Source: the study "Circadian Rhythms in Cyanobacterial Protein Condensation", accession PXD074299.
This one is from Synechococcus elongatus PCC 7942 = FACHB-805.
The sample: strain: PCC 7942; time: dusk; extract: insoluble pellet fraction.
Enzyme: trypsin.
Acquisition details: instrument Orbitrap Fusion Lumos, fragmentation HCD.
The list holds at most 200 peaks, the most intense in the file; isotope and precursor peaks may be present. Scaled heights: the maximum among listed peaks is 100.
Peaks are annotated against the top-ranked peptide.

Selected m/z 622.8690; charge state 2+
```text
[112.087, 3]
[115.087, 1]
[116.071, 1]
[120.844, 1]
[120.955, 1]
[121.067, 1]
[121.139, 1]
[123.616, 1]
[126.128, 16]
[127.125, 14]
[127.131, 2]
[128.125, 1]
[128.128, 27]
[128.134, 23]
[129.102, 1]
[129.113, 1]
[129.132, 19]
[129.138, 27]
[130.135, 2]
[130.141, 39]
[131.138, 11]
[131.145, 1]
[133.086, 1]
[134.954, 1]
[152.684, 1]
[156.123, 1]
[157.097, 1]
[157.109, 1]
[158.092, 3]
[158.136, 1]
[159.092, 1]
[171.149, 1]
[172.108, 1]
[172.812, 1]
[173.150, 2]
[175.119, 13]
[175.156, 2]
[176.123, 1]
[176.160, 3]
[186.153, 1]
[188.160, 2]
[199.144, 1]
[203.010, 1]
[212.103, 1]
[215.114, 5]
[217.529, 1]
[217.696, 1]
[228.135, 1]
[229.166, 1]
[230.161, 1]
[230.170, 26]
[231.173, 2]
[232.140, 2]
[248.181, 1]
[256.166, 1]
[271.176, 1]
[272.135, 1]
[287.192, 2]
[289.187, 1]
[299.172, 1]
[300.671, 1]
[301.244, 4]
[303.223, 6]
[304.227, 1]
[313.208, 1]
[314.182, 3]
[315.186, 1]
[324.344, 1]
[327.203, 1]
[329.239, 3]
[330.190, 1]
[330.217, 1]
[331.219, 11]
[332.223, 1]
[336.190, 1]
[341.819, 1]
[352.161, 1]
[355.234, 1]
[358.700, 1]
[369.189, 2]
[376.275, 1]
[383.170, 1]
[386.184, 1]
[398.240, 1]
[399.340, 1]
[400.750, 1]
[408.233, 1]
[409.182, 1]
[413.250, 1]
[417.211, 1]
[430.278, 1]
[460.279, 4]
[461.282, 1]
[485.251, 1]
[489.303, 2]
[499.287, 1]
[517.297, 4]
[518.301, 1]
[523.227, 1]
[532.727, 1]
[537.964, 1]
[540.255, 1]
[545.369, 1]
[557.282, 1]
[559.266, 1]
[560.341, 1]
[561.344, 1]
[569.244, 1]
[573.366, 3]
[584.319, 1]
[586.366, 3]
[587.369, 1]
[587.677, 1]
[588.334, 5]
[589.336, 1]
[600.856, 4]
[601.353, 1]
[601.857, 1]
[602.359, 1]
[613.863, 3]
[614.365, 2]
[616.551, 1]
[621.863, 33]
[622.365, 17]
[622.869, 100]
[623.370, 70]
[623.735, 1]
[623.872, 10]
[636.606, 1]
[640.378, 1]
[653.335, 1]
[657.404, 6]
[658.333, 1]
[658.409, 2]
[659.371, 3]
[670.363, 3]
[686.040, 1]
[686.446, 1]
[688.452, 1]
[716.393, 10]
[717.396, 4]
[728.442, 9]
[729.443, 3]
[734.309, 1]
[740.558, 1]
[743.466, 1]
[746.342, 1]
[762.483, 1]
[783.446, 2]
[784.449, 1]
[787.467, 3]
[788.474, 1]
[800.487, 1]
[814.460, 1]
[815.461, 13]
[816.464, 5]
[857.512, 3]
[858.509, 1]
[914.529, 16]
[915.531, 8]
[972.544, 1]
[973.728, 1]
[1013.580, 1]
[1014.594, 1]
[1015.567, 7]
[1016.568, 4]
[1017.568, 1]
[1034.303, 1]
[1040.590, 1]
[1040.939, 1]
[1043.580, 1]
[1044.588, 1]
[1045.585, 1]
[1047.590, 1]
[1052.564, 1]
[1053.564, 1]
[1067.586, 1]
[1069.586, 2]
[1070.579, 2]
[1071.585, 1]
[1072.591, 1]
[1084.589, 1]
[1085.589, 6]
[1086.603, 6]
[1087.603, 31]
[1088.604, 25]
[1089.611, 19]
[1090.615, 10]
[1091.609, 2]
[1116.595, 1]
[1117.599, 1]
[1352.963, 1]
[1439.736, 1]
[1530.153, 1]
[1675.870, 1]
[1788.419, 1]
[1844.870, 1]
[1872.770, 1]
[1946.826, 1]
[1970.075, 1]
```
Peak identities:
175.119 y1 +R
232.140 y2 +G
430.278 y4 +VV
586.366 y6 +GV
657.404 y7 +A
728.442 y8 +A
331.219 b1 +[TMT6plex]-T
517.297 b2 +W
588.334 b3 +A
659.371 b4 +A
716.393 b5 +G
815.461 b6 +V
914.529 b7 +V
157.109 y1-H2O
158.092 y1-NH3
215.114 y2-NH3
314.182 y3-NH3
413.250 y4-NH3
640.378 y7-NH3
499.287 b2-H2O
303.223 a1
489.303 a2
560.341 a3
787.467 a6
613.863 precursor-H2O++
622.869 precursor++
129.102 int(GV-CO)
157.097 int(GV)
171.149 int(VV-CO)
199.144 int(VV)
228.135 int(AGV)
256.166 int(GVV)
299.172 int(AAGV)
327.203 int(AGVV)
355.234 int(GVVV)
386.184 int(WAAG)
112.087 imm(R-NH3)
129.113 imm(R)
159.092 imm(W)
230.170 tag ion
126.128 reporter ion
127.125 reporter ion
127.131 reporter ion
128.125 reporter ion
128.128 reporter ion
128.134 reporter ion
129.132 reporter ion
129.138 reporter ion
130.135 reporter ion
130.141 reporter ion
131.138 reporter ion
131.145 reporter ion
176.123 y1 isotope
231.173 tag ion isotope
304.227 a1 isotope
315.186 y3-NH3 isotope
332.223 b1 isotope
518.301 b2 isotope
561.344 a3 isotope
587.369 y6 isotope
589.336 b3 isotope
614.365 precursor-H2O++ isotope
623.370 precursor++ isotope
623.872 precursor++ 2nd isotope
658.409 y7 isotope
717.396 b5 isotope
729.443 y8 isotope
788.474 a6 isotope
816.464 b6 isotope
915.531 b7 isotope
Interpretation: [TMT6plex]-TWAAGVVVGR (prob. 99%)
PTMs: a TMT 6/10/11-plex tag on the N-terminus
Formula: C54[13C]4H94N15[15N]O14
Monoisotopic mass: 1243.7240 Da
Share of listed intensity explained: 67%
Bonds covered: 9 of 9
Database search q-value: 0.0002
Neutral mass: 1243.723 Da